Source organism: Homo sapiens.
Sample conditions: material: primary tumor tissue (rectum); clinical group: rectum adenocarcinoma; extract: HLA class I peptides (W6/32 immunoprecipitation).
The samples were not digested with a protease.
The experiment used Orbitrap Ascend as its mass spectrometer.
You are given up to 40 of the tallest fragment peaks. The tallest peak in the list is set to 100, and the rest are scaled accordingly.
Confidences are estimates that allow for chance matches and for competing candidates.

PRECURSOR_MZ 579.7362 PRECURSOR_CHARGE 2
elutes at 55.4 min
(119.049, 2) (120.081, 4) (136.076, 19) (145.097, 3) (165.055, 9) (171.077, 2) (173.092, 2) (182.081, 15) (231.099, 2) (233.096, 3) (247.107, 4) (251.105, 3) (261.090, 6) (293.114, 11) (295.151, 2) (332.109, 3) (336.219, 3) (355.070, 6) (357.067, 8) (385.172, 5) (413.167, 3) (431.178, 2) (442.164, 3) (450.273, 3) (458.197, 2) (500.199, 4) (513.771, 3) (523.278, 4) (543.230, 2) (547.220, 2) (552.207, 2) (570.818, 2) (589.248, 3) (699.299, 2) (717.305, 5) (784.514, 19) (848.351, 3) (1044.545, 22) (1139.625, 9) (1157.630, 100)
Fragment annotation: 182.081 y1; 442.164 y3; 332.109 b3; 431.178 b4; 589.248 b6; 717.305 b7; 848.351 b8; 293.114 y2-H2O; 552.207 y4-H2O; 413.167 b4-H2O; 500.199 b5-H2O; 699.299 b7-H2O; 136.076 imm. Y
Peptide: ESDVSAQMEY, probability 99%
Molecular formula: C47H71N11O21S; Matched intensity: 24%; Backbone bonds with an ion: 6 of 9; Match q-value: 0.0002; Protein: Fibrinogen beta chain (FGB, P02675); Protein positions: 213-222; Species: Homo sapiens; Order taken from the database: E1-D3, S5-A6